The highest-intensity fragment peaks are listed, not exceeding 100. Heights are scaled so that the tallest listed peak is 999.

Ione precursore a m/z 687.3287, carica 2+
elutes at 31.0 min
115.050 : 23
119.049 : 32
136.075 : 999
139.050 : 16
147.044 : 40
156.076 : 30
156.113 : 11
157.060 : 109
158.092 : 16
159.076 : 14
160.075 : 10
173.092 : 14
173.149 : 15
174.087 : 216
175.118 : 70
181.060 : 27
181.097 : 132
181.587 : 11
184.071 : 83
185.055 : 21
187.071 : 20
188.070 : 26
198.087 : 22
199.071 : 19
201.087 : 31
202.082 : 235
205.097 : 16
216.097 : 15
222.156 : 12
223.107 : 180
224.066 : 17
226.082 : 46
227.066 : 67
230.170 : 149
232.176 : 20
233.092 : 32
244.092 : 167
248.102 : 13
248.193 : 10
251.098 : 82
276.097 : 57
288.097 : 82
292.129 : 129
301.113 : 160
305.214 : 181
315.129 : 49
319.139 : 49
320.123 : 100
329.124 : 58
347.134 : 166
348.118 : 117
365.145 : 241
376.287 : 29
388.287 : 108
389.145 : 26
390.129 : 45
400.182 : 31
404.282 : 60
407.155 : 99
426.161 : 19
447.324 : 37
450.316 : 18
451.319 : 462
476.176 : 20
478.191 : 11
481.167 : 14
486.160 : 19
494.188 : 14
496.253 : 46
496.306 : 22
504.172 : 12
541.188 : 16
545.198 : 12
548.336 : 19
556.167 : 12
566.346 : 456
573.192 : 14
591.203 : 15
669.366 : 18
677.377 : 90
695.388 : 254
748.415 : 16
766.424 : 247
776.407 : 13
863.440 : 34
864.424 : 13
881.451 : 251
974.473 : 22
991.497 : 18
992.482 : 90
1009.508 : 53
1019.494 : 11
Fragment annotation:
y_1 +K[TMTpro] 451.319
y_2 +D 566.346
y_3 +E 695.388
y_4 +A 766.424
y_5 +D 881.451
y_6 +Q 1009.508
b_2 +NS 202.082
b_3 +Y 365.145
y_2-H2O 548.336
y_3-H2O 677.377
y_4-H2O 748.415
y_5-H2O 863.440
y_5-NH3 864.424
y_6-H2O 991.497
y_6-NH3 992.482
y_6-H2O²⁺ 496.253
b_2-H2O 184.071
b_2-NH3 185.055
b_3-H2O 347.134
b_3-NH3 348.118
b_4-NH3 476.176
b_5-NH3 591.203
a_2 174.087
internal DA-CO 159.076
internal AE-CO 173.092
internal DA 187.071
internal AE 201.087
internal QD-CO 216.097
internal QD 244.092
internal YQ 292.129
internal QDA 315.129
internal YQD 407.155
internal YQDA 478.191
internal SYQD 494.188
Y immonium 136.075
tag ion 305.214
Candidate: NSYQDAEDK[TMTpro] [secure]
Monoisotopic mass: 1372.6431 Da; Precursor error: -0.2 ppm; Backbone bonds with an ion: 7 of 8; Protein: Caldesmon 1 (Cald1, E9QA15); Residues: 175-183; Taxon: Mus musculus; Stretches of unproven order: N1-S2

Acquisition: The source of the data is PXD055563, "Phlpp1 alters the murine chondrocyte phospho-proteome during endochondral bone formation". The sample originates from Mus musculus. Experimental condition: material: chondrocytes; extract: total protein (unenriched); fraction: 12. The proteins underwent trypsin digestion. Instrument used: Orbitrap Fusion Lumos.